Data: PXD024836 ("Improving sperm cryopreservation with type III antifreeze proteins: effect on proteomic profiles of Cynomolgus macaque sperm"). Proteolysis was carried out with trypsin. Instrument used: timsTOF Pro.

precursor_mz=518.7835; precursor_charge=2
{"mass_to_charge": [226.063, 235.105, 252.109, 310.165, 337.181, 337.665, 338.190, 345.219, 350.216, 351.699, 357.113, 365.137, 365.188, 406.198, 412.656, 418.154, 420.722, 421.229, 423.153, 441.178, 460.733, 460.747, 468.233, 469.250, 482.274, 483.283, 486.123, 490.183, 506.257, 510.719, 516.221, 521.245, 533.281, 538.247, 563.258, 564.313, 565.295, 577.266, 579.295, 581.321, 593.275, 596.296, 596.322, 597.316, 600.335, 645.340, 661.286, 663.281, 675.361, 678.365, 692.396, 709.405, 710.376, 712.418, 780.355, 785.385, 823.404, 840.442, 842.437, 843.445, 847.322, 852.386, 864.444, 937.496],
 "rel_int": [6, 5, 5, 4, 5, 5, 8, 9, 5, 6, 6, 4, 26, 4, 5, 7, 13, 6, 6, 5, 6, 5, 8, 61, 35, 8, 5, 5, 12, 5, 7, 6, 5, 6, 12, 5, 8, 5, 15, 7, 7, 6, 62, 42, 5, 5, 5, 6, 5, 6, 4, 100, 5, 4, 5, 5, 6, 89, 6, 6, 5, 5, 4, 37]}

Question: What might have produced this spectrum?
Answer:
1) VPMINHLGR (prob. 99%)

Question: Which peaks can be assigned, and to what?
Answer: 709.41 is y6 | 840.44 is y7 | 596.32 is y5 | 469.25 is y8(2+) | 937.50 is y8 | 482.27 is y4 | 365.19 is int. INH | 579.30 is y5-NH3 | 420.72 is y7(2+) | 345.22 is y3 | 593.28 is int. PMINH | 823.40 is y7-NH3 | 460.75 is y8-NH3(2+)